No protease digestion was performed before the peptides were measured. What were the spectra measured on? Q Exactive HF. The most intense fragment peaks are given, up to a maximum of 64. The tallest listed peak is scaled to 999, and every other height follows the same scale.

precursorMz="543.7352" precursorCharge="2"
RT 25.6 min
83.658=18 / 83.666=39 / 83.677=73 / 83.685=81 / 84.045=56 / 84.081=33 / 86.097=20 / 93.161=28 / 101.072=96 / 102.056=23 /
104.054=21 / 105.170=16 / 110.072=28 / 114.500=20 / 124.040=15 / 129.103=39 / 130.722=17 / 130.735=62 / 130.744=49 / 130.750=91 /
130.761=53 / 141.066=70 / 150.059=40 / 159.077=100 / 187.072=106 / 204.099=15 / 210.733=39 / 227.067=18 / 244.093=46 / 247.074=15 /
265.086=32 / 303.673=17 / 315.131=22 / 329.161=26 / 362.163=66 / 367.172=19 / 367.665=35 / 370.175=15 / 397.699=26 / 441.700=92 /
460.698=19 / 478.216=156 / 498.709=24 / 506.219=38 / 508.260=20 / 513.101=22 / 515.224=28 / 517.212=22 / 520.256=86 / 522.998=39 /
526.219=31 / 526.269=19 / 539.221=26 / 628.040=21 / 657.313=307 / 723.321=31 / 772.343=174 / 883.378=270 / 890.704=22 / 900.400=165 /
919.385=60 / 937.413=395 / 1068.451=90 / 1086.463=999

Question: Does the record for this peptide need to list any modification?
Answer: None.

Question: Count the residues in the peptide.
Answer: Residue count: 9.

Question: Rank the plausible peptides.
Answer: GEQDHRVDM
Confidence: 99%

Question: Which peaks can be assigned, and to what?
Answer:
mz,ion
84.05,immonium E-H2O
101.07,immonium Q
102.06,immonium E
104.05,immonium M
110.07,immonium H
150.06,y1
159.08,a2
187.07,b2
244.09,internal QD
247.07,y2-H2O
265.09,y2
315.13,b3
329.16,y5++
362.16,b6++
441.70,y7-H2O++
460.70,b8-NH3++
506.22,y8-H2O++
508.26,internal DHRV
515.22,y8++
520.26,y4
657.31,y5
723.32,b6
772.34,y6
883.38,y7-NH3
900.40,y7
937.41,b8
1086.46,prec

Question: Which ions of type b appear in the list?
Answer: b2, b3, b6 and b8.

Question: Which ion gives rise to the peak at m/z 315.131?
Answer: m/z 315.131: b3, the first 3 residues (GEQ), charge 1+.

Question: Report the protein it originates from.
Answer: BCL2/adenovirus E1B 19 kDa protein-interacting protein 2 (BNIP2, Q12982), residues 136 to 144.

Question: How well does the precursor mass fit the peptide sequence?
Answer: That is an error of -0.1 ppm, since the calculated m/z is 543.7353.